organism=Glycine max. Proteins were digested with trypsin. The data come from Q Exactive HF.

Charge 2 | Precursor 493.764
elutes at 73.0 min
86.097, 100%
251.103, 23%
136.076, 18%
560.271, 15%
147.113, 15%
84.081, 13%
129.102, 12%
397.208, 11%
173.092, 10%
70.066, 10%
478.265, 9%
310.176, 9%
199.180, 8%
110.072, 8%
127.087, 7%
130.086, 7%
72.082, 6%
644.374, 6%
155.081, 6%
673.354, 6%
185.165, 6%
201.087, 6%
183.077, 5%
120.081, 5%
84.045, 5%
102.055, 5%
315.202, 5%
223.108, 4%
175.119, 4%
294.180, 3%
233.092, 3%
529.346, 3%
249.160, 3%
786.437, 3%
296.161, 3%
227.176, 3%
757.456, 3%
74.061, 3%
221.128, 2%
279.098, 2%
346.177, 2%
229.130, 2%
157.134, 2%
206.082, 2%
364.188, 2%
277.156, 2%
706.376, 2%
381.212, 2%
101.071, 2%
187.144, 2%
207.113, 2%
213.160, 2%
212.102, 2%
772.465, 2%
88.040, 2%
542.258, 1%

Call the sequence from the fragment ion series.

The precursor ion at m/z 493.764 carries charge 2+, so its neutral mass is 985.513 Da.

For the y series, read from the C-terminus and start from water plus a proton (19.018):
y1 147.113: +128.095 = K
y2 310.176: +163.063 = Y
y3 397.208: +87.032 = S
y4 560.271: +163.063 = Y
y5 673.354: +113.083 = L/I
y6 786.437: +113.083 = L/I
Gap between the last y ion and the whole peptide (MH+): 200.08 = a gap that could be A + E

Result: [200.08 Da]LLYSYK, incomplete where a mass is shown. I and L are not distinguished.

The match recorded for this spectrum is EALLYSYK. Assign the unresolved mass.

The gap of 200.08 is EA, calculated 200.080.
The peptide's calculated mass is 985.512 Da.

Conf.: 99%
Identified fragments:
- y1, 147.113
- y2, 310.176
- y3, 397.208
- y4, 560.271
- y5, 673.354
- y6, 786.437
- b2, 201.087
- y1-H2O, 129.102
- y1-NH3, 130.086
- y4-H2O, 542.258
- b2-H2O, 183.077
- b3-H2O, 296.161
- a1, 102.055
- a2, 173.092
- internal-LL-CO, 199.180
- internal-YS-CO, 223.108
- internal-LL, 227.176
- internal-YS-H2O, 233.092
- internal-LY-CO, 249.160
- internal-YS, 251.103
- internal-LY, 277.156
- internal-LYS-H2O, 346.177
- internal-LYS, 364.188
- imm E-H2O, 84.045
- imm K-NH3, 84.081
- imm L/I, 86.097
- imm Y, 136.076